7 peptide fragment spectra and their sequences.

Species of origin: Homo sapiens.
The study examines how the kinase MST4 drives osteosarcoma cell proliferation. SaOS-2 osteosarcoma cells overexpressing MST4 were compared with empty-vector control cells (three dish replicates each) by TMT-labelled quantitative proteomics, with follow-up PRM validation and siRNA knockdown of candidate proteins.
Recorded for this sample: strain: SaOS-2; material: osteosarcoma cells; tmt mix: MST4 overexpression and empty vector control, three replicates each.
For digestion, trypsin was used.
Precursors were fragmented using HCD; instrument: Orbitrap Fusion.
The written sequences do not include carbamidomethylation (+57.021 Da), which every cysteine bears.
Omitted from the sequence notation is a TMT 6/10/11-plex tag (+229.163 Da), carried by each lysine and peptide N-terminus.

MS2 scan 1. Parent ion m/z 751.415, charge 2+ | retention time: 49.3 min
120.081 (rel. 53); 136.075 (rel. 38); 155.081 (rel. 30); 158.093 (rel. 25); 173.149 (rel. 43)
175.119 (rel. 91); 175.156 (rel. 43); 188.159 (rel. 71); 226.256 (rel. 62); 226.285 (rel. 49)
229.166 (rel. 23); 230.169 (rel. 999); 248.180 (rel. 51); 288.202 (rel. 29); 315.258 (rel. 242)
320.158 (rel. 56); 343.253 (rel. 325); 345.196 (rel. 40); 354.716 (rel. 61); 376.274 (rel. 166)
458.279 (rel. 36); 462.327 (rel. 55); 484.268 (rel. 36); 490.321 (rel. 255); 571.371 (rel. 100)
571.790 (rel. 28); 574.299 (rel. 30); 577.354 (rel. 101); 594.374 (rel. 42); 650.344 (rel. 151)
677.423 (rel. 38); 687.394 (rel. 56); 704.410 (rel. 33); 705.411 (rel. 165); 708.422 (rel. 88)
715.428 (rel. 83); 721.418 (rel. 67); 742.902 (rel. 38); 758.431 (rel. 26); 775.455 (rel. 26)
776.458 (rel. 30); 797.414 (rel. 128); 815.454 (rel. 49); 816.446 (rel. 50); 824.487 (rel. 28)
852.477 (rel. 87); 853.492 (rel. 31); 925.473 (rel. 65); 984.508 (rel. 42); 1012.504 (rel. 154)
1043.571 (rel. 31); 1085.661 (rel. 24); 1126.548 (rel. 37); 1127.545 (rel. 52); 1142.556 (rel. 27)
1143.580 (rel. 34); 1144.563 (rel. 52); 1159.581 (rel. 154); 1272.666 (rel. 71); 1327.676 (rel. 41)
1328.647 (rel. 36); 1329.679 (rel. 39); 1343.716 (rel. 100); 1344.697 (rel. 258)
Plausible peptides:
1) LFSQFCNK (confidence 99%)
Monoisotopic mass: 1500.8165 Da
Matched intensity: 60%
Precursor neutral mass: 1500.815 Da
Identified fragments:
230.169,tag ion
343.253,b1
490.321,b2
315.258,a1
376.274,y1
705.411,b4
1012.504,b6
1159.581,y7
650.344,y3
797.414,y4
577.354,b3
852.477,b5
925.473,y5
687.394,b4-H2O
462.327,a2
120.081,imm F
984.508,a6
742.902,precursor-NH3++
1126.548,b7
824.487,a5
1142.556,y7-NH3

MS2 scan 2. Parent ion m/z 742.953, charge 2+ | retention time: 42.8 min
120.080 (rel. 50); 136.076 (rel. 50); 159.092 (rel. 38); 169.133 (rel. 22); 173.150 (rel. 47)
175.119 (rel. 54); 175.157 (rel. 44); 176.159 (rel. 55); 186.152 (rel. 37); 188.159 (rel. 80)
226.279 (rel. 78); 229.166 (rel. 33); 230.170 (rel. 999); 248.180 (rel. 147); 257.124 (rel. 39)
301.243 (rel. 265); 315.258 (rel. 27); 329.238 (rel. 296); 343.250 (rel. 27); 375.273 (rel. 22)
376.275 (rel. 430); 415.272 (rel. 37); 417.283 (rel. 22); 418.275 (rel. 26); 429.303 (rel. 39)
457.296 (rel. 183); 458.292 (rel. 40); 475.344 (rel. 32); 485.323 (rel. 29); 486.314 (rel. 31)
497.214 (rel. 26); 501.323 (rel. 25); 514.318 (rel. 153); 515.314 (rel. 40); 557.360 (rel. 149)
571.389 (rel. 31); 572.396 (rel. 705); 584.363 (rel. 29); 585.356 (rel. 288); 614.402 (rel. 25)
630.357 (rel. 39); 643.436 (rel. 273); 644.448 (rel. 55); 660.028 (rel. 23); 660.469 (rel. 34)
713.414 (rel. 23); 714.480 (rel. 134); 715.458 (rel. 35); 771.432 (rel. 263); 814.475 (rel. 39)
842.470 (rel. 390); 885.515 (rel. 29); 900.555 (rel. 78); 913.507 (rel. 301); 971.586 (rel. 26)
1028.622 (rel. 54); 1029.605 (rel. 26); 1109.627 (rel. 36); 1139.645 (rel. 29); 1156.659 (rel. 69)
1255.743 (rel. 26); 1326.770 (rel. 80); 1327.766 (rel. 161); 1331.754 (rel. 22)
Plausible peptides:
1) VQGAWAAPVK (confidence 99%)
Monoisotopic mass: 1483.8917 Da
Matched intensity: 74%
Precursor neutral mass: 1483.891 Da
Identified fragments:
230.170,tag ion
572.396,y3
376.275,y1
842.470,b6
913.507,b7
329.238,b1
585.356,b4
643.436,y4
301.243,a1
771.432,b5
457.296,b2
514.318,b3
557.360,a4
900.555,y6
1156.659,y9
814.475,a6
257.124,int QGA
429.303,a2
159.092,imm W
1109.627,b9
475.344,y2
885.515,a7
1139.645,y9-NH3
971.586,y7

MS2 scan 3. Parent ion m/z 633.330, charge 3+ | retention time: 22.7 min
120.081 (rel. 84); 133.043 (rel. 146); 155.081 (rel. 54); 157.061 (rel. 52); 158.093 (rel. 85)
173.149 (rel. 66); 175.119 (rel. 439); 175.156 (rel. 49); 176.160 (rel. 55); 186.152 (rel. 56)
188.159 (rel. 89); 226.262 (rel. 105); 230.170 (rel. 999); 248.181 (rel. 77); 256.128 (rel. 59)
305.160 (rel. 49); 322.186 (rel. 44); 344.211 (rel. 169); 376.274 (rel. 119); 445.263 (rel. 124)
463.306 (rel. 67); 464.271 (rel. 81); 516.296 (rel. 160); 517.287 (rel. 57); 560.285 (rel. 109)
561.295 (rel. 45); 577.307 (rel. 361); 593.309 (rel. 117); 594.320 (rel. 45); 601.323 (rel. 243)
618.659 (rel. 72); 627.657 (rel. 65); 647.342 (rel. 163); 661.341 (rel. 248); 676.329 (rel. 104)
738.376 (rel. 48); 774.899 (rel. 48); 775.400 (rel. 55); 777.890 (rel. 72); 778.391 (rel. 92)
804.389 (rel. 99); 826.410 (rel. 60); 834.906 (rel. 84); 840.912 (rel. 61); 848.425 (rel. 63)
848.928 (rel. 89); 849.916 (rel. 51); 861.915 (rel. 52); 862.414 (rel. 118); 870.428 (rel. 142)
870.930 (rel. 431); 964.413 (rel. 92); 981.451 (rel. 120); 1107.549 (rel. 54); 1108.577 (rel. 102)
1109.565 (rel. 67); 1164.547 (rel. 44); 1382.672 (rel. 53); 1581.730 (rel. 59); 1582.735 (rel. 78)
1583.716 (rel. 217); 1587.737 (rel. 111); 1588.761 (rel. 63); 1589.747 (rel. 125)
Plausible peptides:
1) NTACQCKPGTFR (confidence 99%)
Monoisotopic mass: 1896.9704 Da
Matched intensity: 49%
Precursor neutral mass: 1896.968 Da
Identified fragments:
230.170,tag ion
175.119,y1
577.307,y5
661.341,b7++
344.211,b1
516.296,b3
133.043,imm C(cam)
445.263,b2
560.285,y5-NH3
676.329,b4
804.389,b5
778.391,y11++ isotope
964.413,b6
158.093,y1-NH3
120.081,imm F
777.890,y11++
627.657,precursor-NH3+++
256.128,int PGT
1382.672,y9
305.160,y2-NH3
738.376,b9++
322.186,y2

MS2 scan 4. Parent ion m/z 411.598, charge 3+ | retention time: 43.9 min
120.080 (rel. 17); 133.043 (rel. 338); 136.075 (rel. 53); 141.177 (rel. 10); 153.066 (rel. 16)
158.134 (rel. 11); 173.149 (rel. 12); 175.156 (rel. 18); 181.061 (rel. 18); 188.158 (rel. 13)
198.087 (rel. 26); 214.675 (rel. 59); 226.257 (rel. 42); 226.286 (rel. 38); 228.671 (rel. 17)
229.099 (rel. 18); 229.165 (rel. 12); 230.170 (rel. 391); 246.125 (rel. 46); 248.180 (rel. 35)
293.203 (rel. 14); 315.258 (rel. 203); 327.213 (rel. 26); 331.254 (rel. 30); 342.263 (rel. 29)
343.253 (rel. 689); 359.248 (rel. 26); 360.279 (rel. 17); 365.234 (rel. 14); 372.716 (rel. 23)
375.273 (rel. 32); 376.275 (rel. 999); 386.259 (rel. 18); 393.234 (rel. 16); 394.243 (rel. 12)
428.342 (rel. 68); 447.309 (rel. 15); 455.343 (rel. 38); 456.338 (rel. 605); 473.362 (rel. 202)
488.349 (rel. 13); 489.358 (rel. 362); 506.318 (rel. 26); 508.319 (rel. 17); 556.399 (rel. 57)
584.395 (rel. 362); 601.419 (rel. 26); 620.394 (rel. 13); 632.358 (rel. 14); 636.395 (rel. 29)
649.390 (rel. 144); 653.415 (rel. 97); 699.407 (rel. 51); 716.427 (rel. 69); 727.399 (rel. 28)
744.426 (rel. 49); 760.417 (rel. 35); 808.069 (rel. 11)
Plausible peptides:
1) LLCGAIK (confidence 85%)
Monoisotopic mass: 1231.7728 Da
Matched intensity: 68%
Precursor neutral mass: 1231.772 Da
Identified fragments:
376.275,y1
343.253,b1
456.338,b2
230.170,tag ion
489.358,y2
133.043,imm C(cam)
315.258,a1
716.427,a5
428.342,a2
744.426,b5
760.417,y5-NH3
359.248,y1-NH3

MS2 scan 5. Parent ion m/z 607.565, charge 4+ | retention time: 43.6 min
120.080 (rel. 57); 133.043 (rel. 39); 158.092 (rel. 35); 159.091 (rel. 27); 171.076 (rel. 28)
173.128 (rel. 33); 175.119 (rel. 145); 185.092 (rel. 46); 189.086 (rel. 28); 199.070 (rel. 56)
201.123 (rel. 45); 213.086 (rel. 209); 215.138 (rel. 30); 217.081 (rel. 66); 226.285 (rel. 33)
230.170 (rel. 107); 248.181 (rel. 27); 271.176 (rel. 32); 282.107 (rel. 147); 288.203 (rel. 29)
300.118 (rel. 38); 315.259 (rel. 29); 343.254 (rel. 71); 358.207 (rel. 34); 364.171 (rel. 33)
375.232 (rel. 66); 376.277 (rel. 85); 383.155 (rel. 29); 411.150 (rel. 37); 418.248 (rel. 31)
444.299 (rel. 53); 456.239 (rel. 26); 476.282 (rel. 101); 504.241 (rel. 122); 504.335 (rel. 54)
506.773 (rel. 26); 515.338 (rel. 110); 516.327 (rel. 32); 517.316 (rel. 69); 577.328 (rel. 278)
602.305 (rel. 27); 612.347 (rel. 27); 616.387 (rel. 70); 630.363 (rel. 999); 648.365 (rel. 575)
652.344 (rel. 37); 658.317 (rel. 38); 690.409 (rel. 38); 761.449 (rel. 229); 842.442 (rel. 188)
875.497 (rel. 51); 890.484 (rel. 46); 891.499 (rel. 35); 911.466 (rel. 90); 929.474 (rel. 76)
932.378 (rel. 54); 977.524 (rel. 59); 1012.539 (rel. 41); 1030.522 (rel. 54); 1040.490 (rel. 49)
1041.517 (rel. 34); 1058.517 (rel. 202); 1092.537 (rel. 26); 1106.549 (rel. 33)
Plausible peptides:
1) CGGPGCGGLVTVAHNAWQK (confidence 90%)
Monoisotopic mass: 2426.2353 Da
Matched intensity: 16%
Precursor neutral mass: 2426.231 Da
Identified fragments:
761.449,y4
504.241,b3
230.170,tag ion
376.277,y1
932.378,b8
504.335,y2
875.497,y5
1012.539,y6
133.043,imm C(cam)
658.317,b5
690.409,y3
159.091,imm W
506.773,y6++

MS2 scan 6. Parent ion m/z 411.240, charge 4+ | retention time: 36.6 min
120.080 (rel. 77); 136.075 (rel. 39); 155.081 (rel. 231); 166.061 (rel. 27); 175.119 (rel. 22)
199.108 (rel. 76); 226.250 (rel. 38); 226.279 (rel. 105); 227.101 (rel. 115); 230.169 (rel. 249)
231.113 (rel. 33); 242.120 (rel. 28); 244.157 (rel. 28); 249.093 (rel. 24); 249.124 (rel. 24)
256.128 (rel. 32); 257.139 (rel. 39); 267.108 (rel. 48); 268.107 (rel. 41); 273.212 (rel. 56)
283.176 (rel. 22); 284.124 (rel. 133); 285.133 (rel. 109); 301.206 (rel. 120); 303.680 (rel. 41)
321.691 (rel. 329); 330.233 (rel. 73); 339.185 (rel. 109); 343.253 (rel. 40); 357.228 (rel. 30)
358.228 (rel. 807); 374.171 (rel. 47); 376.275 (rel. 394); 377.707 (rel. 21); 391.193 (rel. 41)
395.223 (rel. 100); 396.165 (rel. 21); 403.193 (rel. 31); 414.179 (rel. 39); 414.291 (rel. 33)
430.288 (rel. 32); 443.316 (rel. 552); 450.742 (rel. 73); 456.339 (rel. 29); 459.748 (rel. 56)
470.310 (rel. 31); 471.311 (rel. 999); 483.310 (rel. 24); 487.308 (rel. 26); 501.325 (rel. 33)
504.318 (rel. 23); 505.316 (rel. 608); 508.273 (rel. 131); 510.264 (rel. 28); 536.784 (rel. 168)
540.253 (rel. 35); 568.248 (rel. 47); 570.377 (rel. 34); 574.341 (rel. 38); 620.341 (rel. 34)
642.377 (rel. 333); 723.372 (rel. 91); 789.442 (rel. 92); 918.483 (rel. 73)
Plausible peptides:
1) AGLVGPEFHEK (confidence 99%)
Monoisotopic mass: 1640.9292 Da
Matched intensity: 85%
Precursor neutral mass: 1640.931 Da
Identified fragments:
471.311,b3
358.228,b2
505.316,y2
443.316,a3
376.275,y1
642.377,y3
321.691,y3++
230.169,tag ion
155.081,int GP
536.784,y7++
284.124,int GPE
508.273,y6++
301.206,b1
227.101,int PE
339.185,y6+++
285.133,int FH
395.223,y4++
789.442,y4
120.080,imm F
199.108,int PE-CO
450.742,y5-H2O++
918.483,y5
330.233,a2
459.748,y5++
273.212,a1
267.108,int HE
374.171,int PEF
414.179,int EFH
257.139,int FH-CO
570.377,b4
244.157,y2-H2O++
487.308,y2-H2O
396.165,int EFH-H2O

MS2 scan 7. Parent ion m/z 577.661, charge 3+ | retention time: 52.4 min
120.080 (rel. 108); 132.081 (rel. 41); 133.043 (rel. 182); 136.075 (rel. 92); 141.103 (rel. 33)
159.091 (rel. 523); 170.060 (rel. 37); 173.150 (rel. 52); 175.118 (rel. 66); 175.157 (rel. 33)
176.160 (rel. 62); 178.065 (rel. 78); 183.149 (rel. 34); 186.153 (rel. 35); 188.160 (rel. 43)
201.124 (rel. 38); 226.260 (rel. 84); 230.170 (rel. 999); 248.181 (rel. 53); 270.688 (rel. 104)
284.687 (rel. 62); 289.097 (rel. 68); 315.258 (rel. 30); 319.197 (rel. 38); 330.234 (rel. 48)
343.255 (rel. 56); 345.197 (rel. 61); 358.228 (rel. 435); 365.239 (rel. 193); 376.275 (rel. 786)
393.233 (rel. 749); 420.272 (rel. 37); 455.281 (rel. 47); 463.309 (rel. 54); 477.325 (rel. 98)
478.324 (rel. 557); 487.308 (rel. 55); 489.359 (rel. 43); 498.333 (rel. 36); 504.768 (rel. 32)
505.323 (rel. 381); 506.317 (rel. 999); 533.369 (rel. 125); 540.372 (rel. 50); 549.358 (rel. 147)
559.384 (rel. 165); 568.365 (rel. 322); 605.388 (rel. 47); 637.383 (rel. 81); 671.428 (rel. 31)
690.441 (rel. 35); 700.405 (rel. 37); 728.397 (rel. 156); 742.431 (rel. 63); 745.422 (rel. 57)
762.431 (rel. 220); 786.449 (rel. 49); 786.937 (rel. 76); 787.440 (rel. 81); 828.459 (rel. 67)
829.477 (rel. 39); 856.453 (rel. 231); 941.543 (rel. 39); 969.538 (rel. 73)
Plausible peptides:
1) QPLCQLWAEK (confidence 99%)
Monoisotopic mass: 1729.9591 Da
Matched intensity: 47%
Precursor neutral mass: 1729.961 Da
Identified fragments:
230.170,tag ion
376.275,y1
159.091,imm W
358.228,b1
505.323,y2
568.365,b3
856.453,b5
762.431,y4
133.043,imm C(cam)
728.397,b4
969.538,b6
828.459,a5
487.308,y2-H2O
540.372,a3
330.234,a1
455.281,b2
941.543,a6